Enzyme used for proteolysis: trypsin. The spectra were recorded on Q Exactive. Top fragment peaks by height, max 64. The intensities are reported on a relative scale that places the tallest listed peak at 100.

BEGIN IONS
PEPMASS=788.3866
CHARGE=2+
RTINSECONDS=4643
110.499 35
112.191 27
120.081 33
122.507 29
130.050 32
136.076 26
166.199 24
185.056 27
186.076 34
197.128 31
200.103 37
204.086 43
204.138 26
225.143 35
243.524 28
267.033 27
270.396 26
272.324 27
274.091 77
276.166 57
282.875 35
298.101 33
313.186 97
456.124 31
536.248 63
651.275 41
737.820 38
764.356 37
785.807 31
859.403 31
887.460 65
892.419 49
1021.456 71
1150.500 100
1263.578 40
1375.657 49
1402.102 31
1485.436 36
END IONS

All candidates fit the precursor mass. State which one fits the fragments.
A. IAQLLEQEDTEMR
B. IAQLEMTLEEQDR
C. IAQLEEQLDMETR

C = IAQLEEQLDMETR. Looking at matched b and y ions, we get 5 for A, 4 for B and 9 for C.

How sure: secure
Labelled peaks: y9 at 1150.500, b3 at 313.186, y8 at 1021.456, y4 at 536.248, y2 at 276.166, y7 at 892.419, y5 at 651.275, y10 at 1263.578, y6 at 764.356